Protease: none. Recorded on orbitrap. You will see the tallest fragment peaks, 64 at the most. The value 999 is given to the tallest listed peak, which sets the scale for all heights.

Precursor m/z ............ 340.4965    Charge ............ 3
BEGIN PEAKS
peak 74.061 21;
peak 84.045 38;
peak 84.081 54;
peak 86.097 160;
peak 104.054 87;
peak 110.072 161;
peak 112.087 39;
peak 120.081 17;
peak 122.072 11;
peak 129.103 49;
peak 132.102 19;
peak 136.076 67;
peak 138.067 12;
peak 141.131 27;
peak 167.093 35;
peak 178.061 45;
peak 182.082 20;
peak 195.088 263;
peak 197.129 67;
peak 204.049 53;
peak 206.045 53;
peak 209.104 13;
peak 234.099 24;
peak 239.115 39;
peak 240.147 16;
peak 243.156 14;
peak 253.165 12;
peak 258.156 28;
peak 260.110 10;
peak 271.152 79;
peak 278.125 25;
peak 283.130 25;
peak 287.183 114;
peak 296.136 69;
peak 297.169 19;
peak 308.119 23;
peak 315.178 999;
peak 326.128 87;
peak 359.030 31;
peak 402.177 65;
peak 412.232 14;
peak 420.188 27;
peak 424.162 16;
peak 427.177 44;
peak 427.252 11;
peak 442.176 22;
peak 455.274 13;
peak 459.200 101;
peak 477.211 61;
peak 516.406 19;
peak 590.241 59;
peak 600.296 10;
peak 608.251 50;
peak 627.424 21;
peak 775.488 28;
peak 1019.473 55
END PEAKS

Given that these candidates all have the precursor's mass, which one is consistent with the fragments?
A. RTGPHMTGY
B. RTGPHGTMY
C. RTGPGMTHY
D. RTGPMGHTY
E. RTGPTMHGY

RTGPMGHTY, choice D. Matched ions (b and y): 5 for A, 5 for B, 7 for C, 9 for D and 5 for E.

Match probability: 99%
Explained peaks: 74.061 imm T, 104.054 imm M, 110.072 imm H, 112.087 imm R-NH3, 136.076 imm Y, 167.093 int GH-CO, 182.082 y1, 195.088 int GH, 239.115 int HT, 240.147 b2-H2O, 258.156 b2, 278.125 int GHT-H2O, 283.130 y2, 287.183 a3, 296.136 int GHT, 297.169 b3-H2O, 315.178 b3, 326.128 int MGH, 402.177 y3-H2O, 412.232 b4, 420.188 y3, 427.177 int MGHT, 459.200 y4-H2O, 477.211 y4, 590.241 y5-H2O, 600.296 b6, 608.251 y5, 1019.473 p